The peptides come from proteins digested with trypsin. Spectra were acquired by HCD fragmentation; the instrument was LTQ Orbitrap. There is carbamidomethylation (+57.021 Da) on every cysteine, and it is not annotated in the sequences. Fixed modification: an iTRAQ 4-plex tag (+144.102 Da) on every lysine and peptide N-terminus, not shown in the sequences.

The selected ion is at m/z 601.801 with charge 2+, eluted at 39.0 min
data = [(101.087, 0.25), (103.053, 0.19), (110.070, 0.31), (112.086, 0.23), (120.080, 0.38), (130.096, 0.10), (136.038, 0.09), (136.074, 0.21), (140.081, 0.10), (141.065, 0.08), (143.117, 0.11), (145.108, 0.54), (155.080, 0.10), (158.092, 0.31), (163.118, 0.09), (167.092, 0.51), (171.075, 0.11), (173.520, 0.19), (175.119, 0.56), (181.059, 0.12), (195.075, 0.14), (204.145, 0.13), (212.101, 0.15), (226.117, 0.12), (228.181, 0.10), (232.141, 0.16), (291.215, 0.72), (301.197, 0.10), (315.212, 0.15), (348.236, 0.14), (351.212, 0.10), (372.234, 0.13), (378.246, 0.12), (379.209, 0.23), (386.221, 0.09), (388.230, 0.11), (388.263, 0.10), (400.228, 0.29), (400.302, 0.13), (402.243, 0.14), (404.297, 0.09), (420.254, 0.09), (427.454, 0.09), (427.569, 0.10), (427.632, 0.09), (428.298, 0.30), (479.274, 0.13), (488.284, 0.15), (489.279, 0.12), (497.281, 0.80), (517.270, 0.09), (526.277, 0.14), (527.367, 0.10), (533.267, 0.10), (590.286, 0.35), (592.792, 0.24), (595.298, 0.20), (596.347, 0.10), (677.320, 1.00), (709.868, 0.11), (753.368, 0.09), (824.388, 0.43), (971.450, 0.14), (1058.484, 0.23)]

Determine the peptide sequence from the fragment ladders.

Precursor m/z = 601.801, charge = 2+, neutral mass = 1201.587 Da.

Reading the y ions from the C-terminus, with water plus a proton (19.018) as the start:
y1 175.119: +156.101 = R
y ion 533.267: +358.148 = a stretch that the mass alone does not identify
y ion 590.286: +57.019 = G
y ion 677.320: +87.034 = S
y ion 824.388: +147.068 = F
y ion 971.450: +147.062 = F
From the final y ion to the whole peptide (MH+): 231.14 = S with the terminal +144.10

b ladder as read from the N-terminus, with a proton (1.007) as the base:
b1 232.141: +231.134 = S with the terminal +144.10
b2 379.209: +147.068 = F
b3 526.277: +147.068 = F

The steps fix SFFSG<358.148>R, where a mass stands for residues that they leave open.

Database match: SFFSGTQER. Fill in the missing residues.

- TQE: calculated 358.149, observed 358.148
Total: 1201.585 Da calculated, 1201.587 Da from the precursor.

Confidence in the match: 0.99
Peak labels: [(175.119, "y1"), (533.267, "y4"), (590.286, "y5"), (677.320, "y6"), (824.388, "y7"), (971.450, "y8"), (232.141, "b1"), (379.209, "b2"), (526.277, "b3"), (158.092, "y1-NH3"), (595.298, "b4-H2O"), (753.368, "b6-H2O"), (204.145, "a1"), (351.212, "a2"), (592.792, "precursor-H2O++"), (112.086, "imm R-NH3"), (120.080, "imm F"), (145.108, "cleaved tag")]